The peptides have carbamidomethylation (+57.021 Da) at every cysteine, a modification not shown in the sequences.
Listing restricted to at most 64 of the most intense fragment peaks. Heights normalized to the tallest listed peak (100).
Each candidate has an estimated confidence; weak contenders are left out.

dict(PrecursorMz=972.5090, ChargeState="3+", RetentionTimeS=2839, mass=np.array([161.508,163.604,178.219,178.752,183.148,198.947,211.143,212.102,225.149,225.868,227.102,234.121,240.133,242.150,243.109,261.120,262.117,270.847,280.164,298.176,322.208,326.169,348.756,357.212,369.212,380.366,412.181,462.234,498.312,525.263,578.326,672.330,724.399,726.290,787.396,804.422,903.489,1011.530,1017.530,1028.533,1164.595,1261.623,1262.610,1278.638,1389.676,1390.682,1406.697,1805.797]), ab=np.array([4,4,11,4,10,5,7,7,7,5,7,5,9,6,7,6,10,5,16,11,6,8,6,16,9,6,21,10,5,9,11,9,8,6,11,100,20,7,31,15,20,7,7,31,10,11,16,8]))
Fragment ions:
- internal PI-CO, 183.15
- internal PI, 211.14
- internal PN, 212.10
- internal PE, 227.10
- internal NF-CO, 234.12
- y3 2+, 240.13
- internal LQ, 242.15
- internal QN, 243.11
- internal NF, 262.12
- internal PIS-H2O, 280.16
- internal PIS, 298.18
- internal VPE, 326.17
- b3, 357.21
- internal PISA, 369.21
- internal PNAE, 412.18
- y3-NH3, 462.23
- internal PNAEI, 525.26
- y4, 578.33
- internal PNAEIF, 672.33
- y6-NH3, 787.40
- y6, 804.42
- y7, 903.49
- y8, 1017.53
- b9, 1028.53
- y9, 1164.60
- y10-NH3, 1261.62
- y10, 1278.64
- y11-NH3, 1389.68
- y11-NH3 M+1, 1390.68
- y11, 1406.70
ID: EKVPNAEIFPISALQNFNVPEVFER(+28.03) - 35%
Precursor neutral mass: 2914.505 Da

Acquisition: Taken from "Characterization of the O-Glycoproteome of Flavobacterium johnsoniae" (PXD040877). In terms of species, the sample is from Flavobacterium johnsoniae UW101. Sample details: strain: UW101; material: soluble fraction; extract: SDS-PAGE gel bands, trypsin digest. The peptides come from proteins digested with trypsin. Spectra from Orbitrap Fusion Lumos.